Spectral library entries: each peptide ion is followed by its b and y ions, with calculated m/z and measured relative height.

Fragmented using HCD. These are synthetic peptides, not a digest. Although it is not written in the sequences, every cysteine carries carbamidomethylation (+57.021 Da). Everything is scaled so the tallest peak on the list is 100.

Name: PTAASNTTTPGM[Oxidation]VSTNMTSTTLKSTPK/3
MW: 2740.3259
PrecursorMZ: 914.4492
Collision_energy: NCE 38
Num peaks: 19
147.113 37 y1
199.108 50 b2
244.166 100 y2
270.145 70 b3
341.182 57 b4
428.214 24 b5
432.245 26 y4
542.257 27 b6
560.340 40 y5
643.305 27 b7
673.424 23 y6
774.472 23 y7
845.400 19 b9
900.448 37 y17(2+)
962.552 36 y9
1063.599 27 y10
1194.640 16 y11
1236.601 15 y24(2+)
1496.762 25 y14

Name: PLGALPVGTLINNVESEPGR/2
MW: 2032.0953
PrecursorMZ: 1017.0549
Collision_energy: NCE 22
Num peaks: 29
175.119 4 y1
211.144 4 b2
268.166 6 b3
329.193 27 y3
339.203 38 b4
452.287 100 b5
458.236 3 y4
545.268 7 y5
549.340 4 b6
648.408 13 b7
674.310 6 y6
705.429 4 b8
773.379 3 y7
791.415 22 y15(2+)
806.477 2 b9
847.957 11 y16(2+)
887.422 4 y8
911.987 4 y18(2+)
919.561 6 b10
1001.465 11 y9
1032.645 5 b11
1114.549 9 y10
1227.633 6 y11
1328.680 4 y12
1385.702 13 y13
1488.842 3 b15
1581.823 55 y15
1694.907 3 y16
1704.917 3 b17

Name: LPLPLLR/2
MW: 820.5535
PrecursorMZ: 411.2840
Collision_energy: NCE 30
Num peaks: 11
175.119 5 y1
211.144 32 b2
249.674 13 y4(2+)
288.203 2 y2
306.216 2 y5(2+)
324.228 3 b3
354.742 16 y6(2+)
401.287 2 y3
498.340 100 y4
611.424 23 y5
708.477 24 y6

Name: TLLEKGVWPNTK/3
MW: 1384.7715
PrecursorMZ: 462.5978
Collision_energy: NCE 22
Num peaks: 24
147.113 1 y1
215.139 15 b2
230.132 1 y4(2+)
248.160 1 y2
323.171 1 y5(2+)
328.223 1 b3
362.203 1 y3
371.229 1 b7(2+)
372.706 1 y6(2+)
457.266 1 b4
459.256 9 y4
464.269 1 b8(2+)
465.264 6 y8(2+)
529.785 7 y9(2+)
585.361 1 b5
586.327 100 y10(2+)
642.382 1 b6
642.869 9 y11(2+)
645.336 4 y5
741.451 2 b7
744.404 1 y6
801.425 3 y7
927.530 1 b8
929.520 1 y8

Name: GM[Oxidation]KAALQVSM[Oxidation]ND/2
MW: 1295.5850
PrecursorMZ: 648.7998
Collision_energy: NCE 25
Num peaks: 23
134.045 1 y1
205.064 8 b2
248.088 39 y2
333.159 8 b3
395.123 26 y3
404.196 13 b4
408.226 2 b8(2+)
451.742 4 b9(2+)
475.233 34 b5
482.155 73 y4
525.260 5 b10(2+)
581.224 35 y5
582.281 11 b11(2+)
588.317 60 b6
709.282 41 y6
716.376 43 b7
815.444 100 b8
822.366 21 y7
893.403 5 y8
902.476 22 b9
964.440 8 y9
1049.512 23 b10
1092.535 9 y10

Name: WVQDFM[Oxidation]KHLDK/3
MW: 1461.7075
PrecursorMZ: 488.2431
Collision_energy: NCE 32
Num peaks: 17
147.113 100 y1
256.645 8 y4(2+)
262.140 63 y2
286.155 25 b2
375.224 37 y3
394.210 9 y6(2+)
414.214 3 b3
467.744 27 y7(2+)
476.223 5 b7(2+)
512.283 48 y4
525.258 26 y8(2+)
589.287 42 y9(2+)
638.821 64 y10(2+)
640.378 22 y5
787.413 8 y6
934.482 12 y7
1049.508 21 y8

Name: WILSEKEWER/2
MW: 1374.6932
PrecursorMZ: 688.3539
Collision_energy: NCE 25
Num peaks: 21
175.119 13 y1
300.171 70 b2
304.162 3 y2
413.255 12 b3
438.714 1 y6(2+)
482.230 6 y7(2+)
490.241 12 y3
500.287 3 b4
538.772 100 y8(2+)
595.314 27 y9(2+)
619.283 15 y4
629.329 4 b5
747.378 19 y5
757.424 2 b6
876.421 11 y6
886.467 5 b7
963.453 51 y7
1072.546 1 b8
1076.537 89 y8
1189.621 4 y9
1201.589 5 b9

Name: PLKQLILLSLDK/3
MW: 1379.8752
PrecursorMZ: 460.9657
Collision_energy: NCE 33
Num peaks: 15
147.113 37 y1
211.144 15 b2
262.140 46 y2
290.694 28 b5(2+)
339.239 18 b3
347.237 16 b6(2+)
375.224 25 y3
462.256 89 y4
467.298 20 b4
575.340 89 y5
580.382 35 b5
688.424 100 y6
693.466 36 b6
801.508 10 y7
806.550 17 b7

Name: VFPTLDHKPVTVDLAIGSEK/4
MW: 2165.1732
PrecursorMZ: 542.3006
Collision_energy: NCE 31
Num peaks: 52
147.113 12 y1
182.097 1 y3(2+)
210.608 1 y4(2+)
247.144 48 b2
267.150 12 y5(2+)
276.155 8 y2
302.669 2 y6(2+)
344.197 1 b3
359.211 2 y7(2+)
363.187 15 y3
420.209 100 y4
445.245 8 b4
466.258 1 y9(2+)
483.929 1 b13(3+)
498.616 1 y14(3+)
516.782 1 y10(2+)
518.285 1 b9(2+)
533.293 77 y5
545.303 10 b15(3+)
558.329 1 b5
566.316 1 y11(2+)
567.819 1 b10(2+)
574.653 1 y16(3+)
604.330 56 y6
608.335 3 y17(3+)
614.843 8 y12(2+)
618.343 2 b11(2+)
640.686 40 y18(3+)
667.877 1 b12(2+)
673.356 1 b6
678.890 3 y13(2+)
689.709 3 y19(3+)
717.414 15 y7
725.390 14 b13(2+)
747.420 5 y14(2+)
781.932 2 b14(2+)
804.933 2 y15(2+)
810.414 1 b7
817.451 2 b15(2+)
832.441 23 y8
861.475 4 y16(2+)
902.504 1 b17(2+)
911.999 5 y17(2+)
931.509 6 y9
938.509 1 b8
960.525 1 y18(2+)
1032.557 9 y10
1035.562 1 b9
1131.626 1 y11
1134.631 1 b10
1228.678 9 y12
1356.773 1 y13